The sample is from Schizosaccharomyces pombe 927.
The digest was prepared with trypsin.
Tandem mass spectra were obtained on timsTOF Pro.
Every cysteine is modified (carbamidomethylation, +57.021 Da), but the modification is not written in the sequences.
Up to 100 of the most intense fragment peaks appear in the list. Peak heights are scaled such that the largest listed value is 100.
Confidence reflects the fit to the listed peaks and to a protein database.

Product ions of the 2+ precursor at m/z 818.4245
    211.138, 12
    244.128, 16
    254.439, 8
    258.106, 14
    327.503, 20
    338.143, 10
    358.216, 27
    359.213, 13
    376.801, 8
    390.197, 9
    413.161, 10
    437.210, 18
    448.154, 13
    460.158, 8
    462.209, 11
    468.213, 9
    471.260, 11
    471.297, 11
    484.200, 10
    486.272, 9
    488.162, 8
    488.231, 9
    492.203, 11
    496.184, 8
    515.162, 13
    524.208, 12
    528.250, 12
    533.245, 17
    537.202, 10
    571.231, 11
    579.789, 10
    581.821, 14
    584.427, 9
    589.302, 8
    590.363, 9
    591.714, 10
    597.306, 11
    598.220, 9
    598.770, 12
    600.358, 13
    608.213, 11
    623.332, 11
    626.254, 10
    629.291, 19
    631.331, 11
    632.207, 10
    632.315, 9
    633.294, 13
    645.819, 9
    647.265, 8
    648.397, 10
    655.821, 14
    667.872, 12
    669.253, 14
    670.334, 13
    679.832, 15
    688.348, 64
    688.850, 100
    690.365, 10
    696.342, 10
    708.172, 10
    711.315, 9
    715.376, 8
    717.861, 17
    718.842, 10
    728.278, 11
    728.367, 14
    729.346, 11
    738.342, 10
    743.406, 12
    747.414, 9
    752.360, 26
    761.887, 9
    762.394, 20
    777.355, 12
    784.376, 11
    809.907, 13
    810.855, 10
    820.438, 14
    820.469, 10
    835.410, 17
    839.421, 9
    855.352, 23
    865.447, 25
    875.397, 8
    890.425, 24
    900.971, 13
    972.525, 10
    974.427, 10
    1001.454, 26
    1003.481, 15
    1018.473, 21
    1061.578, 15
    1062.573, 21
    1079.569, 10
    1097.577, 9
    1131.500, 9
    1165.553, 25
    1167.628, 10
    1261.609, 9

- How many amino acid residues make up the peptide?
  14 amino acid residues.

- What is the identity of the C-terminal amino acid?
  Lysine (K).

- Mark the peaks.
  390.197: y3; 633.294: y5; 890.425: y8; 1018.473: y9; 1165.553: y10; 688.348: y12(2+); 761.887: y13(2+); 358.216: b3; 471.297: b4; 728.367: y6-H2O; 729.346: y6-NH3; 1001.454: y9-NH3; 1261.609: y11-NH3; 679.832: y12-NH3(2+); 600.358: b5-H2O; 809.907: precursor-NH3(2+); 486.272: internal PLFQ; 688.850: y12(2+) M+1

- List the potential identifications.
  LFPLFQGSINENEK - confident

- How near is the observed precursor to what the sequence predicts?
  Error in ppm: +2.5 (calculated m/z 818.4225).

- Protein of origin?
  Conserved oligomeric Golgi complex subunit 5 (cog5, O42962), residues 139 to 152.

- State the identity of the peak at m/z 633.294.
  mz=633.294; ion=y5; description=the last 5 residues (NENEK), charge 1+

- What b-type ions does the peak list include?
  b3 and b4.